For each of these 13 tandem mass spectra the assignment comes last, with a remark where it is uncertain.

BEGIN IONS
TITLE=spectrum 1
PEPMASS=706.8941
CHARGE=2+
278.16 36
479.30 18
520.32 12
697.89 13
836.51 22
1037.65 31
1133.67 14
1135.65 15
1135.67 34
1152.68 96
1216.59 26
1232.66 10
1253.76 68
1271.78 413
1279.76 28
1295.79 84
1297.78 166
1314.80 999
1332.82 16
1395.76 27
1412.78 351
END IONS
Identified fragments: [(278.16, "b2"), (479.30, "b4-H3PO4"), (520.32, "y4"), (697.89, "precursor-H2O^2"), (836.51, "y7"), (1037.65, "y9-H3PO4"), (1135.65, "y9"), (1152.68, "y10-H3PO4"), (1232.66, "b10"), (1412.78, "precursor")]
Suggested sequence: R(+6)DK(+4)S(ph)PGR(+6)PLER(+6), probability 0.90
Monoisotopic mass: 1411.7733 Da; Bond coverage: 4 of 10; Taxon: Homo sapiens

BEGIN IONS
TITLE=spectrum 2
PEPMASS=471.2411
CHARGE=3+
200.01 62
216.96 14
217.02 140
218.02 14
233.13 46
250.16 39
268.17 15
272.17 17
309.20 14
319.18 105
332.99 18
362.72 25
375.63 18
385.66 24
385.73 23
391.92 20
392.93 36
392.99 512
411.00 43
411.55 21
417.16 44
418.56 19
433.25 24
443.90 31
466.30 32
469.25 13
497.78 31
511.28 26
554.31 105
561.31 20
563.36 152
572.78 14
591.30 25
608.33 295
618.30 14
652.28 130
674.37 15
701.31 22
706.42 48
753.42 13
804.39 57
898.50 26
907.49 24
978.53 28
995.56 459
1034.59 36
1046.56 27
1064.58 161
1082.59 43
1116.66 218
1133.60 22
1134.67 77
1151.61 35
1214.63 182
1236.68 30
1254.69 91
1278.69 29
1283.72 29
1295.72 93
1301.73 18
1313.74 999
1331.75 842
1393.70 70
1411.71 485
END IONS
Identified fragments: [(233.13, "b2-NH3"), (250.16, "b2"), (268.17, "y2"), (319.18, "b3-H3PO4"), (385.73, "y6^2"), (417.16, "b3"), (511.28, "y4"), (572.78, "b9^2"), (591.30, "y5-NH3"), (608.33, "y5"), (706.42, "b6-H3PO4"), (753.42, "y6-NH3"), (804.39, "b6"), (898.50, "y7"), (978.53, "y8-NH3"), (995.56, "y8"), (1046.56, "b9-H3PO4"), (1064.58, "y9-H3PO4"), (1133.60, "b10-H3PO4"), (1411.71, "precursor")]
Suggested sequence: SR(+6)S(ph)PQR(+6)PGWSR(+6), probability 0.98
Monoisotopic mass: 1410.7016 Da; Bond coverage: 7 of 10; Taxon: Homo sapiens

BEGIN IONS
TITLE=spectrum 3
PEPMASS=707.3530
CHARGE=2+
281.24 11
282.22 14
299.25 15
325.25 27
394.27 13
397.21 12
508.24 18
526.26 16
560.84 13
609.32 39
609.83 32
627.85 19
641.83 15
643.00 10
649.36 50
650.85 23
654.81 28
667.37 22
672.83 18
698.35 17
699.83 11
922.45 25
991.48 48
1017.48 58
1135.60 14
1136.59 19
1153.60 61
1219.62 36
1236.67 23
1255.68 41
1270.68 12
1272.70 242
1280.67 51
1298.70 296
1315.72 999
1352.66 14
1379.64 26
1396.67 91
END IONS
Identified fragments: [(325.25, "b2"), (394.27, "b3-H3PO4"), (397.21, "y3"), (508.24, "y4-H2O"), (526.26, "y4"), (698.35, "precursor-H2O^2"), (922.45, "y8"), (991.48, "y9-H3PO4"), (1017.48, "b8"), (1135.60, "b10-H3PO4"), (1136.59, "b10-H3PO4 M+1"), (1153.60, "y10-H3PO4")]
Suggested sequence: R(+6)R(+6)S(ph)GPLEESER(+6), probability 0.90
Monoisotopic mass: 1412.6907 Da; Bond coverage: 4 of 10; Taxon: Homo sapiens

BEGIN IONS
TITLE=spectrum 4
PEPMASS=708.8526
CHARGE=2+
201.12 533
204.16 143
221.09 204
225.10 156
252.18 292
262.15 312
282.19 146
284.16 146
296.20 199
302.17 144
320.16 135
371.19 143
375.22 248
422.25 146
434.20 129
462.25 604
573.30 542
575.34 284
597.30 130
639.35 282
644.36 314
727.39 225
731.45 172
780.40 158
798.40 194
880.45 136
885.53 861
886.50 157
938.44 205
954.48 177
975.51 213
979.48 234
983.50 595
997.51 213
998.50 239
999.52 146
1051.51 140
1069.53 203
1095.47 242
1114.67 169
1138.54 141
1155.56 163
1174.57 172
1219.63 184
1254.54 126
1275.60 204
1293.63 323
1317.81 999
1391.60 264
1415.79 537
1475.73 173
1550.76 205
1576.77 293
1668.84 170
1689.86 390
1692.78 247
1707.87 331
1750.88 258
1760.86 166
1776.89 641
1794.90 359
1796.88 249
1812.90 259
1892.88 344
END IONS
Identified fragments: [(221.09, "b2"), (282.19, "y2"), (320.16, "b3"), (422.25, "y4-H3PO4"), (434.20, "b4"), (731.45, "y7-H3PO4"), (780.40, "b8-H2O"), (798.40, "b8"), (880.45, "b9-NH3"), (885.53, "y9-H3PO4"), (983.50, "y9")]
Suggested sequence: YGVNPGPIVGT(ph)TR(+6), probability 0.85 / YGVNPGPIVGTT(ph)R(+6), probability 0.10
Too few site-determining ions to place the modification firmly.
Monoisotopic mass: 1415.6906 Da; Bond coverage: 5 of 12; Taxon: Homo sapiens

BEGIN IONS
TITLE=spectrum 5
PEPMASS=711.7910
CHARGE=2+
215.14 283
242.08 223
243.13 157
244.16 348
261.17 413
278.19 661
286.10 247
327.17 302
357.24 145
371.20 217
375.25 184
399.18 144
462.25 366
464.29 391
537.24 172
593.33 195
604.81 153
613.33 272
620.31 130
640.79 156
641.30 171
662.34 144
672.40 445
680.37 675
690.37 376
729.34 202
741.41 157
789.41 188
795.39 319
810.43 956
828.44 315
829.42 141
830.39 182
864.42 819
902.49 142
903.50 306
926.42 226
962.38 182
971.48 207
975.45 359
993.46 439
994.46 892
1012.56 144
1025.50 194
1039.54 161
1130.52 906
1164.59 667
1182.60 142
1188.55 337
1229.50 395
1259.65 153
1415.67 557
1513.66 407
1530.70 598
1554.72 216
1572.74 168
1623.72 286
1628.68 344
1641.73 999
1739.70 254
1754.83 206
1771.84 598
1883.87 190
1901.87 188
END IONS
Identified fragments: [(286.10, "b3-H3PO4"), (371.20, "y7-H3PO4^2"), (399.18, "b4-H3PO4"), (462.25, "y4"), (672.40, "y6"), (741.41, "y7-H3PO4"), (828.44, "y8-H3PO4"), (926.42, "y8"), (1039.54, "y9")]
Suggested sequence: TS(ph)DISS(ph)PIGSHR(+6), probability 0.60 / T(ph)SDISS(ph)PIGSHR(+6), probability 0.30
Too few site-determining ions to place the modification firmly.
Taxon: Homo sapiens

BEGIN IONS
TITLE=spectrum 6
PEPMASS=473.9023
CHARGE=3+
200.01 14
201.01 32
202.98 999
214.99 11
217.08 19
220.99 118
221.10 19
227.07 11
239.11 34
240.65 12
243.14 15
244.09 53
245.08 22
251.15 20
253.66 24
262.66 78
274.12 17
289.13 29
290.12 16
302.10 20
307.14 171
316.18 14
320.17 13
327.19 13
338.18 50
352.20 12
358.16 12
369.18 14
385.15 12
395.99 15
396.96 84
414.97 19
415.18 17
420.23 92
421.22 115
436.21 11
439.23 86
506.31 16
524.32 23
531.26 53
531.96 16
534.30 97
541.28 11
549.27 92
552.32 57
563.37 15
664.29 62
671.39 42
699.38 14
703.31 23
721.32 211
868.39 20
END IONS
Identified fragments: [(421.22, "b3"), (439.23, "y3"), (534.30, "y4-H2O"), (552.32, "y4"), (699.38, "y5"), (721.32, "b5"), (868.39, "b6")]
Suggested sequence: EER(+6)YHFLEER(+6), probability 0.30

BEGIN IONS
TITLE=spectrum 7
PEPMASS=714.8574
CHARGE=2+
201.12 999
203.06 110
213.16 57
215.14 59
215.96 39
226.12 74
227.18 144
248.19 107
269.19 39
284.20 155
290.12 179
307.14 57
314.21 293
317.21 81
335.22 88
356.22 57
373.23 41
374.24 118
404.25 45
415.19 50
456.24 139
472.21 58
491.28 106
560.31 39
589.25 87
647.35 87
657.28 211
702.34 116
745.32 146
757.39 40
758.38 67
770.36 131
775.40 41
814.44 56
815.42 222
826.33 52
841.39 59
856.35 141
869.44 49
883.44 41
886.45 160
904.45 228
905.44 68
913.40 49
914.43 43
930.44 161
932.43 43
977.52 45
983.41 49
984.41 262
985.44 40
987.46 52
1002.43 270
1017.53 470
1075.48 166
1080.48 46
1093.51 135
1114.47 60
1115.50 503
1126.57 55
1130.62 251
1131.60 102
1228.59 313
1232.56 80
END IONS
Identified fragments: [(201.12, "b2"), (213.16, "internal VI"), (227.18, "internal II"), (248.19, "y2"), (314.21, "b3"), (317.21, "y3-H3PO4"), (356.22, "internal IIE"), (374.24, "y4-H3PO4"), (415.19, "y3"), (472.21, "y4"), (560.31, "y5-H3PO4"), (647.35, "y6-H3PO4"), (745.32, "y6"), (775.40, "y7-H3PO4"), (856.35, "y7-NH3"), (904.45, "y8-H3PO4"), (905.44, "y8-H3PO4 M+1"), (984.41, "y8-H2O"), (1002.43, "y8"), (1017.53, "y9-H3PO4"), (1115.50, "y9"), (1130.62, "y10-H3PO4"), (1228.59, "y10")]
Suggested sequence: TVIIEQSWGS(ph)PK(+4), probability 0.98
Monoisotopic mass: 1427.7000 Da; Bond coverage: 7 of 11; Taxon: Homo sapiens

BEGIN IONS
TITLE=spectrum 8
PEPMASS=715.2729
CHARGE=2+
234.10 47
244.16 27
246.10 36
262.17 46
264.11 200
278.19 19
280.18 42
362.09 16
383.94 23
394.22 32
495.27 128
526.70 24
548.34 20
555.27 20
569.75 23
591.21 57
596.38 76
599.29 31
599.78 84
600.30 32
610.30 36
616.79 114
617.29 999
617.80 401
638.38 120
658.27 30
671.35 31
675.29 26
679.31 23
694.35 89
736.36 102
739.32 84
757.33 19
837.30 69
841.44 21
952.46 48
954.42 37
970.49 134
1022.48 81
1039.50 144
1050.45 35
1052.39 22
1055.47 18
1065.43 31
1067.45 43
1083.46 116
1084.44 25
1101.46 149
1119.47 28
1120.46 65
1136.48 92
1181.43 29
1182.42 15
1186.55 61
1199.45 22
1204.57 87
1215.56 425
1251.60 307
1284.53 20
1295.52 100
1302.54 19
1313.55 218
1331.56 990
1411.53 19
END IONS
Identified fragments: [(262.17, "y2-H2O"), (264.11, "b3-H3PO4"), (280.18, "y2"), (362.09, "b3"), (394.22, "y3"), (495.27, "y4"), (526.70, "b9-H3PO4^2"), (555.27, "b5-H3PO4"), (591.21, "b10-H3PO4^2"), (610.30, "y5"), (679.31, "y6-H3PO4"), (837.30, "b7-H3PO4"), (841.44, "y7-H3PO4"), (970.49, "y8-H3PO4"), (1050.45, "y8-H2O"), (1052.39, "b9-H3PO4"), (1181.43, "b10-H3PO4"), (1182.42, "b10-H3PO4 M+1")]
Suggested sequence: GHS(ph)ER(+6)S(ph)DTNEK(+4), probability 0.90
Monoisotopic mass: 1428.5317 Da; Bond coverage: 5 of 10; Taxon: Homo sapiens

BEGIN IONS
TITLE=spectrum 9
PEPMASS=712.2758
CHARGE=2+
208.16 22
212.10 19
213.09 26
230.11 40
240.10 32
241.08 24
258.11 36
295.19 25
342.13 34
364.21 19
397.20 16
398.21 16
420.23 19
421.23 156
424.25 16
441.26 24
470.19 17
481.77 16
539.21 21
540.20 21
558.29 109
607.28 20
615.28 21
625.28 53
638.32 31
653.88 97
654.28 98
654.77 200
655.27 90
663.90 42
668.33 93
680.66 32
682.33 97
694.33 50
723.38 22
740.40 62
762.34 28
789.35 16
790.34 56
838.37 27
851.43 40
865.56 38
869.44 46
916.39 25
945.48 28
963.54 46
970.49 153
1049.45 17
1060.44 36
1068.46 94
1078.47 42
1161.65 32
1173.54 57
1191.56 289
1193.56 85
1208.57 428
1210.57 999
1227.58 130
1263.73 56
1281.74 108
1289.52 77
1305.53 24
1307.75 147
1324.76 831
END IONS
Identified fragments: [(208.16, "y2"), (230.11, "a2"), (240.10, "b2-H2O"), (241.08, "b2-NH3"), (258.11, "b2"), (295.19, "y3"), (342.13, "b3-NH3"), (364.21, "y4-H3PO4"), (421.23, "y5-H3PO4"), (470.19, "b4-H2O"), (558.29, "y6-H3PO4"), (838.37, "y8-H3PO4"), (1068.46, "y10-H3PO4")]
Suggested sequence: QETES(ph)LHGS(ph)SGK(+4), probability 0.75 / QETES(ph)LHGSS(ph)GK(+4), probability 0.10
Too few site-determining ions to place the modification firmly.
Taxon: Homo sapiens

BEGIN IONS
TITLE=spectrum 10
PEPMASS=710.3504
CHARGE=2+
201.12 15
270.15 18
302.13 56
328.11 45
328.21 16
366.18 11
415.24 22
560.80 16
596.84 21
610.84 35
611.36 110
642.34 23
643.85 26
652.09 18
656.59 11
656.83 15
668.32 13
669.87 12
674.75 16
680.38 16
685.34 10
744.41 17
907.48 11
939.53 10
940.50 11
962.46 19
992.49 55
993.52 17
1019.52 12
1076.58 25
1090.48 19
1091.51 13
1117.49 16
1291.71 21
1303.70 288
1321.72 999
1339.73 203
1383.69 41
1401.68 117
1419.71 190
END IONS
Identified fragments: [(201.12, "a2"), (328.21, "y2"), (366.18, "b3"), (415.24, "y3"), (596.84, "y10-H3PO4^2"), (611.36, "y5"), (642.34, "b5"), (680.38, "y6-H3PO4"), (907.48, "b8-H3PO4"), (1419.71, "precursor")]
Suggested sequence: EVHNR(+6)S(ph)PVSFR(+6), probability 0.90
Monoisotopic mass: 1418.6859 Da; Bond coverage: 5 of 10; Taxon: Homo sapiens

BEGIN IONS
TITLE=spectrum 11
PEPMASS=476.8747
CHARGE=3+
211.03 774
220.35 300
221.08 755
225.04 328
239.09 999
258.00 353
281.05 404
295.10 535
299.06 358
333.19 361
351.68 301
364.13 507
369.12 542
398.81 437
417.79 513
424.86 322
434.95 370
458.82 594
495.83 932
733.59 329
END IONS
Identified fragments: [(351.68, "y5^2")]
Suggested sequence: TSFEM(ox)DR(+6)EDDR(+6), probability 0.55

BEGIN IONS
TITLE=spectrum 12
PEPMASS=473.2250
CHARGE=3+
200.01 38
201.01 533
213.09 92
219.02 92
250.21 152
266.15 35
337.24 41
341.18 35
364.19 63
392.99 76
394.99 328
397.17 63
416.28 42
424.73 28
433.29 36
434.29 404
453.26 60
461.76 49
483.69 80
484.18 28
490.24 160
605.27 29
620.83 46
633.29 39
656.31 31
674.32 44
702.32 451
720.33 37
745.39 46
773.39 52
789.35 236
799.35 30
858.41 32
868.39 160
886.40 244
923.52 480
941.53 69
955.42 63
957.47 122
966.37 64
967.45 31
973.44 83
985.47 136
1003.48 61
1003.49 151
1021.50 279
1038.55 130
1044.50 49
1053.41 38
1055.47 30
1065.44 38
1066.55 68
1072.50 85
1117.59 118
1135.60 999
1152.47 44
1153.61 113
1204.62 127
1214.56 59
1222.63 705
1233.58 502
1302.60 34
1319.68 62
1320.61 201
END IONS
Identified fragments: [(789.35, "b7"), (858.41, "y7"), (955.42, "y8-H2O"), (973.44, "y8"), (1003.48, "b9-H2O"), (1021.50, "b9"), (1233.58, "y10")]
Suggested sequence: LAPYDTQTMESR(+6), probability 0.35

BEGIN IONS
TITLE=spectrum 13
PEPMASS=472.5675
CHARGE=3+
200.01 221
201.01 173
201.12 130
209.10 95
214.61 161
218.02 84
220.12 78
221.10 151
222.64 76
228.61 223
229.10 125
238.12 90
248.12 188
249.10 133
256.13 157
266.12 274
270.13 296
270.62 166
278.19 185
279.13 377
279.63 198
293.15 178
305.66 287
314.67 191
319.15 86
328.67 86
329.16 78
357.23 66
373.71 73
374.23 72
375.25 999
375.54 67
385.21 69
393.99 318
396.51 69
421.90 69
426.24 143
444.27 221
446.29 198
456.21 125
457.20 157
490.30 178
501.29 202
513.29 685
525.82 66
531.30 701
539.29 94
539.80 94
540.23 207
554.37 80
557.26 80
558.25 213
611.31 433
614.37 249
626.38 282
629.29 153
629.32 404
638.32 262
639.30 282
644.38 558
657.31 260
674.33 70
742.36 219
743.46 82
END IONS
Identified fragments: [(201.12, "internal TV"), (209.10, "internal HA"), (222.64, "y4-H3PO4^2"), (228.61, "b4-H2O^2"), (229.10, "b4-NH3^2"), (248.12, "b2-H2O"), (249.10, "b2-NH3"), (278.19, "y2"), (279.13, "b5-H2O^2"), (279.63, "b5-NH3^2"), (319.15, "b3-H2O"), (328.67, "b6-H2O^2"), (329.16, "b6-NH3^2"), (357.23, "y3-H2O"), (375.25, "y3"), (385.21, "b7-H2O^2"), (444.27, "y4-H3PO4"), (456.21, "b4-H2O"), (457.20, "b4-NH3"), (531.30, "y5-H3PO4"), (557.26, "b5-H2O"), (558.25, "b5-NH3"), (629.29, "y5"), (644.38, "y6-H3PO4"), (657.31, "b6-NH3"), (674.33, "b6"), (742.36, "y6"), (743.46, "y7-H3PO4")]
Suggested sequence: QHAHTVLSS(ph)PPR(+6), probability 0.98
Monoisotopic mass: 1414.6814 Da; Bond coverage: 4 of 11; Taxon: Homo sapiens

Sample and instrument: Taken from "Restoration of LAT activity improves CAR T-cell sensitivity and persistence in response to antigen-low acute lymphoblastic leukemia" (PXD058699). Source species: Homo sapiens. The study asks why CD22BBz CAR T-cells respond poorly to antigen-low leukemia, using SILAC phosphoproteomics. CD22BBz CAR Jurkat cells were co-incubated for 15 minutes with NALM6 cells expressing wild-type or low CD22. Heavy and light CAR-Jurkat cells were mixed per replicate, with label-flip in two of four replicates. Enzymatic digestion was performed using trypsin. Acquired on Q Exactive HF-X. Charge deconvolution was applied to those fragments whose charge was readable.